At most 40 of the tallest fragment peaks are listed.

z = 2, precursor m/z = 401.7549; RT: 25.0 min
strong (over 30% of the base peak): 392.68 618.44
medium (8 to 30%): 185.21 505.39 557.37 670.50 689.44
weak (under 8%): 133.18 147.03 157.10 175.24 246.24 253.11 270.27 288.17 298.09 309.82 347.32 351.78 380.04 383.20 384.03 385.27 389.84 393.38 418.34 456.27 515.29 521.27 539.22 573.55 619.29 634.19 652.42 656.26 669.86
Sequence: LALSTAVK
Match confidence: high
Modifications: none
Elemental formula: C36H67N9O11
Precursor error: -0.9 ppm
Intensity explained: 75%
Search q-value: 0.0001
Precursor neutral mass: 801.495 Da
Order not fixed by the main ion series: T5-A6, V7-K8
Peaks accounted for: a2 at 157.10; b2 at 185.21; y2 at 246.24; a3 at 270.27; y6++ at 309.82; b4 at 385.27; precursor-H2O++ at 392.68; y4 at 418.34; y5 at 505.39; b6 at 557.37; y6 at 618.44; y6 iso1 at 619.29; y7 at 689.44

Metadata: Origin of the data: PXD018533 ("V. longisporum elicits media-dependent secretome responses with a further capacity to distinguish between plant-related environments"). Sample: Verticillium longisporum. Experimental condition: strain: Vl43; material: culture supernatant (exoproteome); medium: simulated xylem medium; time: 4 days in test medium after 4 days pre-culture. The enzyme used for digestion was trypsin. The measurements used LTQ Orbitrap Velos as the mass spectrometer and CID for fragmentation. Fragment tolerance: 0.5 m/z.